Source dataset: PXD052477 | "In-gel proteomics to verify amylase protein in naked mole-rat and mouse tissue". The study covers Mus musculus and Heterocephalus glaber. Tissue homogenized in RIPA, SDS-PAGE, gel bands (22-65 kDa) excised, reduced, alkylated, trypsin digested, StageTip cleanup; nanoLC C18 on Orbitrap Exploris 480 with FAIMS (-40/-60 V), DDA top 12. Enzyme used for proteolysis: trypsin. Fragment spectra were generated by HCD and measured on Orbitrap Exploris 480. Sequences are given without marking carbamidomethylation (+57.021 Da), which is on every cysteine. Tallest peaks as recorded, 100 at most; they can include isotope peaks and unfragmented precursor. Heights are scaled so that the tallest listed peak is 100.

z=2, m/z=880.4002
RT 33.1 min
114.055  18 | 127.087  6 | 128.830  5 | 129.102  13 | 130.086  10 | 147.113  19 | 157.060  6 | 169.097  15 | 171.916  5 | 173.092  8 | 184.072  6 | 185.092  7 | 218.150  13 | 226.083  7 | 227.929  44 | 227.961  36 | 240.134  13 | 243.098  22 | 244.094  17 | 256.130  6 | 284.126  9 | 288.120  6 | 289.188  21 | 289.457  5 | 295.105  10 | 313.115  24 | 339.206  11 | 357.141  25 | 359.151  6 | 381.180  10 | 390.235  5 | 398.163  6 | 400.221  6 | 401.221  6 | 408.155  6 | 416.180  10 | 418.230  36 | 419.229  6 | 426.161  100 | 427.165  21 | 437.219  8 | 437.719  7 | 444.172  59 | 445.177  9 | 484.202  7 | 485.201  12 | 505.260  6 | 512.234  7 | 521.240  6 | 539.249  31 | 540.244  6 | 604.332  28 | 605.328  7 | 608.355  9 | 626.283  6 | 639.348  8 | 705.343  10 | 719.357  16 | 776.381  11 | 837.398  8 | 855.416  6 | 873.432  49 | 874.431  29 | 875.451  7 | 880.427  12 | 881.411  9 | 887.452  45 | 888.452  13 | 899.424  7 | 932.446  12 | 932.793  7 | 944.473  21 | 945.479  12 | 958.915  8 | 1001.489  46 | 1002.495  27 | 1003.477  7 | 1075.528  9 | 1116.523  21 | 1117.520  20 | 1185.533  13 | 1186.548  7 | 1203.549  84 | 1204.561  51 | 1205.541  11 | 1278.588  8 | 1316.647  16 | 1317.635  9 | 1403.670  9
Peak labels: 147.113 is y1, 218.150 is y2, 289.188 is y3, 418.230 is y4, 604.332 is y6, 719.357 is y7, 887.452 is y9, 944.473 is y10, 1001.489 is y11, 1116.523 is y12, 1203.549 is y13, 1316.647 is y14, 1403.670 is y15, 114.055 is b1, 243.098 is b2, 357.141 is b3, 444.172 is b4, 129.102 is y1-18, 130.086 is y1-17, 400.221 is y4-18, 1185.533 is y13-18, 426.161 is b4-18, 539.249 is b5-18, 626.283 is b6-18, 416.180 is a4, 169.097 is internal-PA, 226.083 is internal-EN-18, 244.094 is internal-EN, 284.126 is internal-PAD, 427.165 is b4-18 13C, 445.177 is b4 13C, 888.452 is y9 13C, 945.479 is y10 13C, 1002.495 is y11 13C, 1117.520 is y12 13C, 1204.561 is y13 13C
Best candidate: [Acetyl]-AENSLSDGGPADSVEAAK
Certainty: near certain, 99%
PTMs: acetylation on the N-terminus
Chemical formula: C71H114N20O32
Theoretical neutral mass: 1758.7908 Da
Error: -2.8 ppm
Explained intensity: 62%
From protein: Nucleosome assembly protein 1-like 4 (Nap1l4, Q78ZA7)
Position in protein: 2-19
Taxon: Mus musculus
Neutral mass: 1758.786 Da
Order not shown by the fragments: P10-A11, S13-V14